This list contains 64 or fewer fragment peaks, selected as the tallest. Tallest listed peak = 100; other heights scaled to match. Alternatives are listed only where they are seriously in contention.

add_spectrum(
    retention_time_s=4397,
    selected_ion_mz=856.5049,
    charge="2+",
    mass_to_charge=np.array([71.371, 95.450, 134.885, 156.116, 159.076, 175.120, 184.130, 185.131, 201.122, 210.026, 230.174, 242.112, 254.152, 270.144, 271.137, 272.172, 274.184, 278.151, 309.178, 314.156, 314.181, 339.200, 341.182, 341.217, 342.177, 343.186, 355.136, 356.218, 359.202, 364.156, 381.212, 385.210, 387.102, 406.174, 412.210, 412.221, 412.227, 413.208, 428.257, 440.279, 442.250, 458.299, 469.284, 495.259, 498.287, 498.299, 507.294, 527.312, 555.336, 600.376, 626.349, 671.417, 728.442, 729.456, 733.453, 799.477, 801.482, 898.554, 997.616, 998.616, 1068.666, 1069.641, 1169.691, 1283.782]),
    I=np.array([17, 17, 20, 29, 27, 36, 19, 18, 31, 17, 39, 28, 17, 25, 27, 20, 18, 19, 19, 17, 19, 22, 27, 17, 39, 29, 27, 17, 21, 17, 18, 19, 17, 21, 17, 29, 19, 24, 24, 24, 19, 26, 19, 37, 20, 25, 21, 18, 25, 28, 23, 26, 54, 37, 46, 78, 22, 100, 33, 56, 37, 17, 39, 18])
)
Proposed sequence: SLSAALTAVVAGAAAALVR
Match confidence: 99%
Modifications: none; Molecular formula: C75H134N22O23; Precursor mass error: -2.3 ppm; Explained intensity: 36%; Bond coverage: 11 of 18; Taxon: Chlamydomonas reinhardtii
Assignments: 898.55: y10; 799.48: y9; 728.44: y8; 1169.69: y13; 1068.67: y12; 175.12: y1; 997.62: y11; 201.12: b2; 412.22: b5-H2O; 600.38: y6; 271.14: AGAA internal; 341.18: b4-H2O; 671.42: y7; 270.14: b3-H2O; 626.35: b7-H2O; 274.18: y2; 341.22: AVVA internal

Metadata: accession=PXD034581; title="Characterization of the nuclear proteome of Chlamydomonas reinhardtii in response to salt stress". Organism of origin: Chlamydomonas reinhardtii. The sample: strain: CC-503 cw92 mt+; material: cells; extract: nuclear proteins; medium: TAP medium; time: 24 h. The digestion used trypsin. Measured on maXis.